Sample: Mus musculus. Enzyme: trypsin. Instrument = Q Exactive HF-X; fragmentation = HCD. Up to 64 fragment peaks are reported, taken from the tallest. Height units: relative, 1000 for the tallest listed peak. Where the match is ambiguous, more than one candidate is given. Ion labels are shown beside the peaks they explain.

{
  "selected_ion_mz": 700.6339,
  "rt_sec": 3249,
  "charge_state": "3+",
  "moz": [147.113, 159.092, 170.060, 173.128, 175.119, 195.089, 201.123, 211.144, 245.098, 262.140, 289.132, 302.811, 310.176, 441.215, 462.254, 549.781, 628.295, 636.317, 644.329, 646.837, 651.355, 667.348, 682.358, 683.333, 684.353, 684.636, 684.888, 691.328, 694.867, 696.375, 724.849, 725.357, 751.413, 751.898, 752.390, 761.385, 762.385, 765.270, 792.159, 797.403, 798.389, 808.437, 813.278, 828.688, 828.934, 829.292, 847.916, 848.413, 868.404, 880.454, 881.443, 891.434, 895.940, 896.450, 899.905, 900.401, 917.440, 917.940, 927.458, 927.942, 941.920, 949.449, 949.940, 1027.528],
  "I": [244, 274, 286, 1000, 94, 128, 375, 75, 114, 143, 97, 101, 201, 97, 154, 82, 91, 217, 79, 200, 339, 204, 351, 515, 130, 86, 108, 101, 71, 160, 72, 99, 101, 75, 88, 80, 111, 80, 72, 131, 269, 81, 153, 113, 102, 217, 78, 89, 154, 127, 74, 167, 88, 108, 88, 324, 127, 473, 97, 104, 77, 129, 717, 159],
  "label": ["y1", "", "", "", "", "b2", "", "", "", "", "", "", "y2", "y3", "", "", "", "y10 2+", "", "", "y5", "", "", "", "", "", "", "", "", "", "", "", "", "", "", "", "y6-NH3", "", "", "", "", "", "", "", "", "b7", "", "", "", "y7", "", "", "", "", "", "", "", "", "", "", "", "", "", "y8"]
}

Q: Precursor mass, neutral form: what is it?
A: Using (m/z − 1.00728) × 3, the mass is 2098.880 Da.

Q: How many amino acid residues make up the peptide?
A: The peptide is 17 residues long.

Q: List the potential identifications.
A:
1. GHNEM[Oxidation]DEPM[Oxidation]FTQPLMYK, probability 0.99